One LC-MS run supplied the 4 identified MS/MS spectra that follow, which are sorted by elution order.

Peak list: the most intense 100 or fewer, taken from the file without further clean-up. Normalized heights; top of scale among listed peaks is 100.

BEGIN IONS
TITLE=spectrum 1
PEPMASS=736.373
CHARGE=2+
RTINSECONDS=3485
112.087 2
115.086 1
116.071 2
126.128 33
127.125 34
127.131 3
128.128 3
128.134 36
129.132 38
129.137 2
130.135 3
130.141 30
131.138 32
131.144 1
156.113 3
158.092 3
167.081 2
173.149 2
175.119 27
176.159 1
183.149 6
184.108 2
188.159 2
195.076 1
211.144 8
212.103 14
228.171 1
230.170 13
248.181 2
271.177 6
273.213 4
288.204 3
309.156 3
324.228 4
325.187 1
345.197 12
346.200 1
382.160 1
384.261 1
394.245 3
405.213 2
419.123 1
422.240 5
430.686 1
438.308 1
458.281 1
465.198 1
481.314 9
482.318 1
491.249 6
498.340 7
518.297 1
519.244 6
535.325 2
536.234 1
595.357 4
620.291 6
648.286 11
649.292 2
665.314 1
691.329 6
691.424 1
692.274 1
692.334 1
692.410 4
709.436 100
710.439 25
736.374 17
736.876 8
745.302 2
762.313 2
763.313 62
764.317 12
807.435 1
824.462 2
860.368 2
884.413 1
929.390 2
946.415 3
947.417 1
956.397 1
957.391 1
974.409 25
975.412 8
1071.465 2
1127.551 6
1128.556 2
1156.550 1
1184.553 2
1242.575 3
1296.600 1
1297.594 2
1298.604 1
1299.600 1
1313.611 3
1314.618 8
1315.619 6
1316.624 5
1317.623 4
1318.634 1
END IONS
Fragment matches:
y6: 709.44
b4: 763.31
reporter ion: 129.13
reporter ion: 128.13
reporter ion: 127.13
reporter ion: 126.13
reporter ion: 131.14
reporter ion: 130.14
y1: 175.12
b6: 974.41
y6 iso1: 710.44
parent(2+): 736.37
internal PN: 212.10
tag ion: 230.17
b4 iso1: 764.32
b1: 345.20
b3: 648.29
y4-NH3: 481.31
internal PL: 211.14
parent(2+) iso1: 736.88
b6 iso1: 975.41
y4: 498.34
a3: 620.29
b2: 519.24
a2: 491.25
y9: 1127.55
y2-NH3: 271.18
internal PL-CO: 183.15
internal PNPL: 422.24
y6-NH3: 692.41
y5-NH3: 595.36
internal PLI: 324.23
a6: 946.42
internal PNP: 309.16
y2: 288.20
reporter ion: 130.14
y1-NH3: 158.09
reporter ion: 128.13
reporter ion: 127.13
reporter ion: 129.14
b4-H2O: 745.30
internal PN-CO: 184.11
y7: 824.46
Imm-R-NH3: 112.09
y9 iso1: 1128.56
b8: 1184.55
internal PNPLI: 535.33
b3 iso1: 649.29
b5: 860.37
b7: 1071.47
a8: 1156.55
y4-NH3 iso1: 482.32
internal C[+71.0371]ED: 419.12
y7-NH3: 807.44
reporter ion: 131.14
b1 iso1: 346.20
b6-NH3: 957.39
y3-NH3: 384.26
internal NPL: 325.19
a6 iso1: 947.42
b6-H2O: 956.40
ID: [+229.1629]-DC[+71.0371]EDPNPLIR, probability 0.90

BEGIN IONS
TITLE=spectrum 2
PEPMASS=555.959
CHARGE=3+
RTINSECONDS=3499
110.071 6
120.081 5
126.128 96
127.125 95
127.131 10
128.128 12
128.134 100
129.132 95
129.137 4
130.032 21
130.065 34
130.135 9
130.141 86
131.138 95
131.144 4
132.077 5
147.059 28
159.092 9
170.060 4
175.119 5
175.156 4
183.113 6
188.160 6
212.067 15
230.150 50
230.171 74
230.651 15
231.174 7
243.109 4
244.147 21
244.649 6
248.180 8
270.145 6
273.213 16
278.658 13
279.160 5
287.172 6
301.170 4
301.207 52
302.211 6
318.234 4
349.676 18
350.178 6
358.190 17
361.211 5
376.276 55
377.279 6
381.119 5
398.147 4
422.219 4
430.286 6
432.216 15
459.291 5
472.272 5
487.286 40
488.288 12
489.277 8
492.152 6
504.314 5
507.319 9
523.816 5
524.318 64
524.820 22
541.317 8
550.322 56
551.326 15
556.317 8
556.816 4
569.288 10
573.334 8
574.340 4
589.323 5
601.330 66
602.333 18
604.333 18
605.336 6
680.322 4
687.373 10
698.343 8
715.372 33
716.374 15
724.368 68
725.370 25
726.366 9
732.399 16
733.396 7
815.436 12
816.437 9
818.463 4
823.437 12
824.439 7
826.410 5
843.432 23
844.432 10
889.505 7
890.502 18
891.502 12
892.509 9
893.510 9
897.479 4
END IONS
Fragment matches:
reporter ion: 128.13
reporter ion: 126.13
reporter ion: 131.14
reporter ion: 129.13
reporter ion: 127.13
reporter ion: 130.14
tag ion: 230.17
y3: 724.37
b3: 601.33
y2: 550.32
y1: 376.28
b1: 301.21
b2: 487.29
b4: 715.37
y3 iso1: 725.37
b5: 843.43
b3 iso1: 602.33
a1: 273.21
y2 iso1: 551.33
b4 iso1: 716.37
a5: 815.44
y4: 823.44
reporter ion: 128.13
b2 iso1: 488.29
a4: 687.37
b5 iso1: 844.43
reporter ion: 127.13
reporter ion: 130.14
a5 iso1: 816.44
Imm-W: 159.09
b4-NH3: 698.34
a3: 573.33
tag ion iso1: 231.17
y4 iso1: 824.44
b1 iso1: 302.21
y1 iso1: 377.28
b5-NH3: 826.41
a2: 459.29
internal NQ: 243.11
reporter ion: 129.14
a3 iso1: 574.34
reporter ion: 131.14
ID: [+229.1629]-AWNNQVC[+71.0371]C[+71.0371]K[+229.1629], probability 0.90
Taxon: Homo sapiens

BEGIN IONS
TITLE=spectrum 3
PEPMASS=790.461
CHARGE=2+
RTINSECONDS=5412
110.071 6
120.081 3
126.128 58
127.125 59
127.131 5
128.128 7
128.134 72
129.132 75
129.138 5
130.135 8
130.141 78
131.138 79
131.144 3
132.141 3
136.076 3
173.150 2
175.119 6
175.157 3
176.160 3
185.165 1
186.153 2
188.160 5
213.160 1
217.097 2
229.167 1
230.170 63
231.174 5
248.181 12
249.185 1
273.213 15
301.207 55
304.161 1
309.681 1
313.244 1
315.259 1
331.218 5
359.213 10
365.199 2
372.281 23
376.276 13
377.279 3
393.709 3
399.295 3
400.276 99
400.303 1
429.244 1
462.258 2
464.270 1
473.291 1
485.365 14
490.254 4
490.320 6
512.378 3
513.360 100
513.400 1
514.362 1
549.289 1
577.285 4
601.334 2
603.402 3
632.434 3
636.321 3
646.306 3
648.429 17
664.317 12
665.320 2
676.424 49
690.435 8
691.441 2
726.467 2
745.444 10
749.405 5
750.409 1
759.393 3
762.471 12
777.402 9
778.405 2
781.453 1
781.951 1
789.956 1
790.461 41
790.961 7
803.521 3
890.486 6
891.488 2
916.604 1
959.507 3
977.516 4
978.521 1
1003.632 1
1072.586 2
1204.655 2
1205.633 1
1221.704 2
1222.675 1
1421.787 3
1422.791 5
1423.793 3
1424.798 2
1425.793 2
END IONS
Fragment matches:
reporter ion: 131.14
reporter ion: 130.14
reporter ion: 129.13
reporter ion: 128.13
tag ion: 230.17
reporter ion: 127.13
reporter ion: 126.13
parent(2+): 790.46
y1: 376.28
b4: 664.32
b1: 359.21
b5: 777.40
y4: 690.44
reporter ion: 130.14
parent(2+) iso1: 790.96
reporter ion: 128.13
b6: 890.49
y2: 490.32
reporter ion: 127.13
a1: 331.22
reporter ion: 129.14
a5: 749.41
tag ion iso1: 231.17
b2: 490.25
b7: 977.52
b3: 577.29
y5: 803.52
y3: 603.40
b7-H2O: 959.51
reporter ion: 131.14
b5-H2O: 759.39
y1 iso1: 377.28
reporter ion iso1: 132.14
b4-H2O: 646.31
a4: 636.32
b5 iso1: 778.41
y9: 1221.70
b4 iso1: 665.32
a2: 462.26
b8-H2O: 1072.59
y4 iso1: 691.44
b6 iso1: 891.49
b9: 1204.66
y7: 1003.63
y6: 916.60
b7 iso1: 978.52
a5 iso1: 750.41
y2-NH3: 473.29
parent-H2O(2+): 781.45
parent-H2O(2+) iso1: 781.95
a3: 549.29
ID: [TMT6plex]-EMSSIISLNK[TMT6plex], probability 0.99
PTMs: a TMT 6/10/11-plex tag on the N-terminus and a TMT 6/10/11-plex tag on K10; Calculated mass: 1578.9057 Da; Taxon: Homo sapiens

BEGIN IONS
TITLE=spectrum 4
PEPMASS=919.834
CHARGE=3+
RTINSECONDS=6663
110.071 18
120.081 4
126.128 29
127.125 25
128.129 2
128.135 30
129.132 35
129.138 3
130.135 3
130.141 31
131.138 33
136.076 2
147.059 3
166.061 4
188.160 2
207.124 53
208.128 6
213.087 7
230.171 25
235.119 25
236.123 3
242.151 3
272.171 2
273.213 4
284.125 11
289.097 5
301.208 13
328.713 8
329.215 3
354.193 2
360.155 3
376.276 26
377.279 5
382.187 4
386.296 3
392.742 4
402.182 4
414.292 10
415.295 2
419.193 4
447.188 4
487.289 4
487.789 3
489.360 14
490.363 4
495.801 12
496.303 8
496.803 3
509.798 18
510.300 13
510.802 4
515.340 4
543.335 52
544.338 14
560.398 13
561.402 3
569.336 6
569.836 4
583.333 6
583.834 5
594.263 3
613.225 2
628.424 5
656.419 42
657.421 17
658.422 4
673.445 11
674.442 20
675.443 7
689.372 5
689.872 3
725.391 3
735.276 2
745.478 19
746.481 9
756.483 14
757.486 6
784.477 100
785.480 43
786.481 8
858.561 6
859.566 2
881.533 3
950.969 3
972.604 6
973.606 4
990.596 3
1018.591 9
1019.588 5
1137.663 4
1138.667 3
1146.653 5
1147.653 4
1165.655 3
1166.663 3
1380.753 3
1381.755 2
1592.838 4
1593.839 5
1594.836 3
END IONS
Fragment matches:
b5: 784.48
internal PH-CO: 207.12
b3: 543.34
b5 iso1: 785.48
b4: 656.42
reporter ion: 129.13
reporter ion: 131.14
reporter ion: 130.14
reporter ion: 128.14
reporter ion: 126.13
y1: 376.28
tag ion: 230.17
internal PH: 235.12
reporter ion: 127.13
y4: 674.44
y5: 745.48
b7(2+): 509.80
Imm-H: 110.07
b4 iso1: 657.42
a5: 756.48
b3 iso1: 544.34
y2: 489.36
y3: 560.40
b7(2+) iso1: 510.30
b1: 301.21
internal PDA: 284.13
b2: 414.29
b7: 1018.59
y5 iso1: 746.48
b5 iso2: 786.48
y4 iso1: 675.44
internal PD: 213.09
b8(2+): 583.33
internal PH-CO iso1: 208.13
a5 iso1: 757.49
y7: 972.60
y6: 858.56
b7 iso1: 1019.59
y1 iso1: 377.28
a4: 628.42
b12-H2O: 1593.84
b10(2+): 689.37
y8: 1146.65
b8(2+) iso1: 583.83
internal C[+71.0371]N: 289.10
Imm-F: 120.08
y12: 1592.84
y8 iso1: 1147.65
a8: 1137.66
b4 iso2: 658.42
y2 iso1: 490.36
a1: 273.21
internal PDAY: 447.19
b7(2+) iso2: 510.80
internal C[+71.0371]NL: 402.18
y7 iso1: 973.61
internal PHF: 382.19
a3: 515.34
a2: 386.30
y3 iso1: 561.40
a7: 990.60
reporter ion: 130.14
internal PH iso1: 236.12
b12-H2O iso1: 1594.84
b10(2+) iso1: 689.87
internal FPD: 360.16
b8: 1165.66
a8 iso1: 1138.67
reporter ion: 129.14
b6: 881.53
y10: 1380.75
internal LQ: 242.15
b8 iso1: 1166.66
y6 iso1: 859.57
reporter ion: 128.13
internal PDAYC[+71.0371]N: 735.28
b2 iso1: 415.30
y10 iso1: 1381.76
Imm-Y: 136.08
ID: [+229.1629]-AIELQPHFPDAYC[+71.0371]NLANALK[+229.1629], probability 0.90
Taxon: Homo sapiens

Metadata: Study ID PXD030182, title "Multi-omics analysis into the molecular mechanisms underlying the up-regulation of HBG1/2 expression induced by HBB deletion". Sample: Homo sapiens. Experimental condition: strain: HUDEP2; material: cells; mixed conditions: wild type and HBB knockout. The protein sample was treated with trypsin for digestion. These are HCD spectra acquired on LTQ Orbitrap.